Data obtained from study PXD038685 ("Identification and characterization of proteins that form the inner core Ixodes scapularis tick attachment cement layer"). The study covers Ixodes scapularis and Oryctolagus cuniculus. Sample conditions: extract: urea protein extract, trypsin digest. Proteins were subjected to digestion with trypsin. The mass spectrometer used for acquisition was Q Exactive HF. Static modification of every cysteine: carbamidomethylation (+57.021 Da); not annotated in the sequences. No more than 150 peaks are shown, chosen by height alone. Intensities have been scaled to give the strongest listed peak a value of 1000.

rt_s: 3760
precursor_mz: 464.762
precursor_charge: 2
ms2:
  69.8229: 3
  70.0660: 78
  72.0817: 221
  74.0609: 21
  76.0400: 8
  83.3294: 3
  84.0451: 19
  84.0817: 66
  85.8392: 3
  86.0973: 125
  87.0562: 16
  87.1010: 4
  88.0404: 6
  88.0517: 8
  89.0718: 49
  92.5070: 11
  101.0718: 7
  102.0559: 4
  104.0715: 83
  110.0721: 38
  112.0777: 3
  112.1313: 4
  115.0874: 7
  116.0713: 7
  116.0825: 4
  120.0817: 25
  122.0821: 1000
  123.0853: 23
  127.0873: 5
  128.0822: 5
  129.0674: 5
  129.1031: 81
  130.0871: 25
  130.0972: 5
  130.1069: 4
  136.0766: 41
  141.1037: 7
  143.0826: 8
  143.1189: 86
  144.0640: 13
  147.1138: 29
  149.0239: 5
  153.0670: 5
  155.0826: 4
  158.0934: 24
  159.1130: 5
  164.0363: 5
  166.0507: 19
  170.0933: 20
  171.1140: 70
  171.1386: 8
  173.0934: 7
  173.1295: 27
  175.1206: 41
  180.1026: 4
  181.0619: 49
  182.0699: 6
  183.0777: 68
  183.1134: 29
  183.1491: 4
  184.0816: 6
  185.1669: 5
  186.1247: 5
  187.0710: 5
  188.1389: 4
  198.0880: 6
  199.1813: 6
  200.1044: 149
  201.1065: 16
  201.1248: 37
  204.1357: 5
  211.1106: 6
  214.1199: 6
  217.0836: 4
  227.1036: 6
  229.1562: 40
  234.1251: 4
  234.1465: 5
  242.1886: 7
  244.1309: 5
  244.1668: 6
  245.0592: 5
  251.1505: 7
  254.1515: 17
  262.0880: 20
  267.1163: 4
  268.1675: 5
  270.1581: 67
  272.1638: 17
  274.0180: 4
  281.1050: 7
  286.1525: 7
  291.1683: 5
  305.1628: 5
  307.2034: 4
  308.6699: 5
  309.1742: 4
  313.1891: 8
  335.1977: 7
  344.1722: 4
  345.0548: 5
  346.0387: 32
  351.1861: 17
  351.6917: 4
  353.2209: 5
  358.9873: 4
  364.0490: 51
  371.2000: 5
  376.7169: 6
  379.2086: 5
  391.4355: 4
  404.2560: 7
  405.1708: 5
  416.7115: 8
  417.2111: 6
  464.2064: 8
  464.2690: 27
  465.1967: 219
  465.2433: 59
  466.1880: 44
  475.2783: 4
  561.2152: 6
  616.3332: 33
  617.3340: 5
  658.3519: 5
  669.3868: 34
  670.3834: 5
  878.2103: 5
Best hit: AQLPDLSGK, 90%
Modified residues: none
Intensity explained: 20%
Bonds covered: 6 of 8
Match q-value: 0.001
Protein's organism: Ixodes scapularis
Precursor neutral mass: 927.509 Da
Order not fixed by the main ion series: A1-Q2, P4-D5
Marked peaks:
b2: 200.1044
immonium L/I: 86.0973
y1-H2O: 129.1031
immonium P: 70.0660
b2-NH3: 183.0777
immonium K-NH3: 84.0817
y6: 616.3332
y1: 147.1138
y1-NH3: 130.0871
immonium Q-NH3: 84.0451
b2+i: 201.1065
b3: 313.1891
immonium Q: 101.0718
y4: 404.2560
b2-NH3+i: 184.0816
immonium D: 88.0404
y2: 204.1357
y3: 291.1683
y6+i: 617.3340
y6^2: 308.6699
y2-H2O: 186.1247
y1-H2O+i: 130.1069
immonium L/I+i: 87.1010